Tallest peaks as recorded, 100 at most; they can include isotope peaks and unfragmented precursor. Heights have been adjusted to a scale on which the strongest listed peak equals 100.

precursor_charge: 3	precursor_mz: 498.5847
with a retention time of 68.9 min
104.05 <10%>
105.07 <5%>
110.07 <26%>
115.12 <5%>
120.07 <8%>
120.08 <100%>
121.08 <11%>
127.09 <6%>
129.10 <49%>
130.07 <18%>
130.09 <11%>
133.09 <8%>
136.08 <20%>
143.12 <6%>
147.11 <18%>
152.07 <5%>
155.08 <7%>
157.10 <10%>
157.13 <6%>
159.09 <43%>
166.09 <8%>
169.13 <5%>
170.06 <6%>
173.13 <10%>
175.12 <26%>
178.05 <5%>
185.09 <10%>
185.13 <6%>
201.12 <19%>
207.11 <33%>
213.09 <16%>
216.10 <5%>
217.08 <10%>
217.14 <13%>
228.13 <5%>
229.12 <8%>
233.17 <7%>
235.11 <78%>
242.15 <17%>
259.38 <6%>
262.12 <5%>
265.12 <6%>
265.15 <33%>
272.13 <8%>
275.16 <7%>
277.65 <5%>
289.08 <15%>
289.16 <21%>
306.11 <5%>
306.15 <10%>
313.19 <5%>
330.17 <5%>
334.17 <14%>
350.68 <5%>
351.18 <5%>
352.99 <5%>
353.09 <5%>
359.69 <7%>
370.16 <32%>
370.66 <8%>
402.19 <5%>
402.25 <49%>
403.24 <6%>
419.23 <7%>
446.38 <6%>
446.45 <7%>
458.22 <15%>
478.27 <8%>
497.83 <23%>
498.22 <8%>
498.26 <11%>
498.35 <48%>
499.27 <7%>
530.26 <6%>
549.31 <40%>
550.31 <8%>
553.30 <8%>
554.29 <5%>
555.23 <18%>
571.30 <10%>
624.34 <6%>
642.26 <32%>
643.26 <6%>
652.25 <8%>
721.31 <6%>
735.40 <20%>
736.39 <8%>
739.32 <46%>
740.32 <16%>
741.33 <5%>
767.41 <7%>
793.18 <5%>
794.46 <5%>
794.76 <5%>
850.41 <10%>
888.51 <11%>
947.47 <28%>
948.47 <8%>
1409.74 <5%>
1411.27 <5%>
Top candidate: TDIQIALPSGCYGR, probability 99%
Matched intensity: 19%
Bonds covered: 8 of 13
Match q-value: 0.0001
From protein: Deoxyuridine 5'-triphosphate nucleotidohydrolase, mitochondrial (DUT, P33316)
Peak assignments: {"739.32": "y7", "642.26": "y6", "370.16": "y7^2+", "175.12": "y1", "136.08": "Imm-Y", "555.23": "y5", "740.32": "y7 M+1", "458.22": "b4", "217.08": "b2", "571.30": "b5", "370.66": "y7^2+ M+1", "553.30": "b5-H2O", "721.31": "y7-H2O", "624.34": "b6-H2O", "643.26": "y6 M+1", "330.17": "b3"}

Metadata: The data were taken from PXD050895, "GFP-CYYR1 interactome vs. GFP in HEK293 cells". Biological source: Homo sapiens. Sample details: strain: HEK293; material: cell lysate; extract: GFP-Trap affinity pull-down. The protease here was trypsin. The measurements used Q Exactive HF-X as the mass spectrometer and HCD for fragmentation.